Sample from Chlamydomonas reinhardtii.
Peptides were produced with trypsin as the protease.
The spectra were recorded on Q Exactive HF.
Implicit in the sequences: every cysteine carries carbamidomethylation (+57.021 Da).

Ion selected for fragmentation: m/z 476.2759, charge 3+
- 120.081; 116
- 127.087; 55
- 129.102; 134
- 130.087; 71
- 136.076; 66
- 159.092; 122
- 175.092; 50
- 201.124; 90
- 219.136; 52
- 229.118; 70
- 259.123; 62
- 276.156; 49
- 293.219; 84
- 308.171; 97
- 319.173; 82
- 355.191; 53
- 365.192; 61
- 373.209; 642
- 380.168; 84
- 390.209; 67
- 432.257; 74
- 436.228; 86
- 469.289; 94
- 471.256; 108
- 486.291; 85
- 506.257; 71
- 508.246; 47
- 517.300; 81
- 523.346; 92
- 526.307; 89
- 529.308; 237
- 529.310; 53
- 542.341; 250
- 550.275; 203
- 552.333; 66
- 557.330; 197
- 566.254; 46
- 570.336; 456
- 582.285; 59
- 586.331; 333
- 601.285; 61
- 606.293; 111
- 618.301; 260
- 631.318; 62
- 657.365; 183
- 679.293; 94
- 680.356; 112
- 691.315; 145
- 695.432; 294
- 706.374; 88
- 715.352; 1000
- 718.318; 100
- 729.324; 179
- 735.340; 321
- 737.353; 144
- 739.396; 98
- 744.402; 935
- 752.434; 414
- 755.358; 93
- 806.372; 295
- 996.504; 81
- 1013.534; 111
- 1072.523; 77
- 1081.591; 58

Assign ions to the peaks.
319.17 [y3], 432.26 [y4], 529.31 [y5], 586.33 [y6], 657.37 [y7], 744.40 [y8], 469.29 [b4], 570.34 [b5], 471.26 [y10-17^2], 120.08 [b2-17^2], 542.34 [a5], 373.21 [internal TISA]

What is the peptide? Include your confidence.
VRVNTISAGPLGSR [near certain, 99%]

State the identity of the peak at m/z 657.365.
Assignment for m/z 657.365: y7, i.e. the last 7 residues (AGPLGSR), charge 1+.

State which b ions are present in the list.
b4 and b5.